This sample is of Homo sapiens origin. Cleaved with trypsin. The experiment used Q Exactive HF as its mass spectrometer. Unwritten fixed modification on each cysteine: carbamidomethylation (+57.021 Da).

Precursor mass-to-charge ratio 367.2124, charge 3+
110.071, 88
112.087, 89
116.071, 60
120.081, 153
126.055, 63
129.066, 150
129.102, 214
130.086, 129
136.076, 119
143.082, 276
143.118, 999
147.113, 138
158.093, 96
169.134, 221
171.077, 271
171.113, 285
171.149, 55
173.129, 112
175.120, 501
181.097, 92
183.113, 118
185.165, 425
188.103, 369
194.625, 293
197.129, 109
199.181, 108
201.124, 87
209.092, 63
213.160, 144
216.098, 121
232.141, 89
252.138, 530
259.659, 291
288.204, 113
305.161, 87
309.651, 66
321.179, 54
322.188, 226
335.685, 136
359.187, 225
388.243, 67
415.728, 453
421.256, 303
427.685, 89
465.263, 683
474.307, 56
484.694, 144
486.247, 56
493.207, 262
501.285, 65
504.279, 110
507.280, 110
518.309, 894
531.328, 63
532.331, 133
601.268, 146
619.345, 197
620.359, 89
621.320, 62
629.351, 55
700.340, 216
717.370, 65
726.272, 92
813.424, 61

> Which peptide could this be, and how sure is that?
AVVIVDDRGR
P(correct): 0.99

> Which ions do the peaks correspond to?
143.118: a2 | 465.263: y8++ | 252.138: y4++ | 175.120: y1 | 415.728: y7++ | 194.625: y3++ | 171.113: b2 | 359.187: y6++ | 700.340: y6-NH3 | 601.268: y5-NH3 | 158.093: y1-NH3 | 232.141: y2 | 112.087: imm. R-NH3 | 388.243: y3 | 309.651: y5++ | 717.370: y6 | 813.424: y7-NH3 | 486.247: y4-NH3